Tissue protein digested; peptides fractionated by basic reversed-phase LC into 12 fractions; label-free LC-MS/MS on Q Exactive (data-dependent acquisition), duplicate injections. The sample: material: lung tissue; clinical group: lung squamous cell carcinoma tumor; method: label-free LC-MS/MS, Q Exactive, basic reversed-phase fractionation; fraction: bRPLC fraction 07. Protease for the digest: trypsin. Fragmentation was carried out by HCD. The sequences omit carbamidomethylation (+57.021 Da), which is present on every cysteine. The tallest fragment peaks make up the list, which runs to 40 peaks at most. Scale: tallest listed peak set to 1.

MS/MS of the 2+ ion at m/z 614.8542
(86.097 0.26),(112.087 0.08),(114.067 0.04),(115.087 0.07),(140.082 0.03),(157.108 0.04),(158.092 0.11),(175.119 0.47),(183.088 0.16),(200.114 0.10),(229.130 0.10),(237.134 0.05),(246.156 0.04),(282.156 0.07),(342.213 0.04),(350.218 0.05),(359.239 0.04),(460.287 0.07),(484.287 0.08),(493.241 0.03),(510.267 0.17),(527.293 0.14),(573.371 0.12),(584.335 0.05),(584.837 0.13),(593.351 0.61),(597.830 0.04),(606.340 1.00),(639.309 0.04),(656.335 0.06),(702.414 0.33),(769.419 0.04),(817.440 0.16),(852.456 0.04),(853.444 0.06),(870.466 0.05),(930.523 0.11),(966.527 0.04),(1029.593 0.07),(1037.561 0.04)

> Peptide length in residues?
Length: 10 residues.

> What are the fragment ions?
ion	m/z
y1	175.119
y2	246.156
y3	359.239
y4	460.287
y5	573.371
y6	702.414
y7	817.440
y8	930.523
y9	1029.593
b1	200.114
b4	527.293
b5	656.335
b6	769.419
b7	870.466
y1-18	157.108
y1-17	158.092
y2-17	229.130
y3-17	342.213
b2-17	282.156
b4-17	510.267
b5-17	639.309
b7-18	852.456
b7-17	853.444
b8-17	966.527
b9-17	1037.561
precursor-17(2+)	606.340
imm. L/I	86.097
imm. R-17	112.087

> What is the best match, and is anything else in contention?
[Carbamyl]-RVLDELTLAR
How sure: confident, 99%

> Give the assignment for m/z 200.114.
m/z 200.114 is labelled b1, which refers to the first residue (R), charge 1+.

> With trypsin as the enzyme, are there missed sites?
The peptide has 1, after R1.

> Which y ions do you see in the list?
y1, y2, y3, y4, y5, y6, y7, y8 and y9.